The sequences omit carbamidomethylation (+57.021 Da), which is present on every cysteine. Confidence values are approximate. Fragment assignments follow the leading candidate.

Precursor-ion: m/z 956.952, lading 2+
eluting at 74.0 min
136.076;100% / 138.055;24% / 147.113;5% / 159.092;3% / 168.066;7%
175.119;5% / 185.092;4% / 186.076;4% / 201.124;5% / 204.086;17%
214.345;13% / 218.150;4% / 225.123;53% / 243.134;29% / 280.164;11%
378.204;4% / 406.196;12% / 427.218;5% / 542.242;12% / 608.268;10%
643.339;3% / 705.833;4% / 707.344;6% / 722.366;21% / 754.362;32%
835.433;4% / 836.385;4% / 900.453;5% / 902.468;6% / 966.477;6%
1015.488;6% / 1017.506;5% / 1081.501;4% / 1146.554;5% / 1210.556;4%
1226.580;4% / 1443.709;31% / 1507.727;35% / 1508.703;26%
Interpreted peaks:
136.076,Y immonium
225.123,b2-H2O
1507.727,y13
754.362,y13(2+)
1443.709,y13-CH4SO
243.134,b2
722.366,y13-CH4SO(2+)
542.242,int. PSLED
406.196,b3
608.268,y5
966.477,y8
707.344,y6
147.113,y1
1017.506,y9-CH4SO
427.218,int. PSLE
201.124,y2-NH3
1081.501,y9
705.833,y12(2+)
835.433,y7
185.092,int. PS
1210.556,y10
378.204,a3
218.150,y2
643.339,y6-CH4SO
Putative peptide: [Acetyl]-SLYPSLEDMKVDQM[Oxidation]AK, 99%
Chemical formula: C82H133N19O29S2
Calculated monoisotopic mass: 1911.8958 Da
Share of listed intensity explained: 74%
Protein: PDZ domain-containing protein (DPMN_083918, A0A9D3Y9V6)
Position in protein: 2-17
Organism: Dreissena polymorpha

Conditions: In terms of species, the sample is from Dreissena polymorpha. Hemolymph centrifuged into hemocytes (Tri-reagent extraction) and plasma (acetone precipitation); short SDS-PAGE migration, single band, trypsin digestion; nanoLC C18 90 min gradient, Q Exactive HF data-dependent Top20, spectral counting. For digestion, trypsin was used. The instrument was Q Exactive HF.